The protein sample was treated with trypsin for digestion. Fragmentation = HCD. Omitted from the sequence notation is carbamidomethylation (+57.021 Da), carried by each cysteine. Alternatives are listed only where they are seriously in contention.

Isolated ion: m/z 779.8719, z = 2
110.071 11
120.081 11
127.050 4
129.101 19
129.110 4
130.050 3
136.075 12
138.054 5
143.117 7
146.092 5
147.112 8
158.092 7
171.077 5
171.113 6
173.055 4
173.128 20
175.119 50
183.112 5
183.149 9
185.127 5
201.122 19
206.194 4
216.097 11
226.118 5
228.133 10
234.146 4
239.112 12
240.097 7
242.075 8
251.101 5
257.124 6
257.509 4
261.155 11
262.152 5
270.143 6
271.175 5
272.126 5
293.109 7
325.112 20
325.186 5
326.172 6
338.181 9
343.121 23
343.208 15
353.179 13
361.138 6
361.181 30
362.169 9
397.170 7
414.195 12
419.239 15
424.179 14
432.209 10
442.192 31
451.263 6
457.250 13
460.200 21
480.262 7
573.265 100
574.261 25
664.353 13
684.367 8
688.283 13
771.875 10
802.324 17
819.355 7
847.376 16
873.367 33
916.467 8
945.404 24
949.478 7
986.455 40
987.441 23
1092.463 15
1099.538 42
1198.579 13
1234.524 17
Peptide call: N(deam)GSTVILANDPDADR (almost certain)
Modifications: deamidation on N1 | Calculated monoisotopic mass: 1557.7271 Da | Observed mass: 1557.729 Da
Peak annotations:
* 175.119 = y1+
* 361.181 = y3+
* 573.265 = y5+
* 688.283 = y6+
* 802.324 = y7+
* 873.367 = y8+
* 986.455 = y9+
* 1099.538 = y10+
* 173.055 = b2+
* 361.138 = b4+
* 460.200 = b5+
* 1198.579 = b12+
* 158.092 = y1-NH3+
* 242.075 = b3-H2O+
* 343.121 = b4-H2O+
* 442.192 = b5-H2O+
* 432.209 = a5+
* 173.128 = internal-TV-CO
* 183.112 = internal-TV-H2O
* 185.127 = internal-LA
* 201.122 = internal-TV
* 414.195 = internal-LAND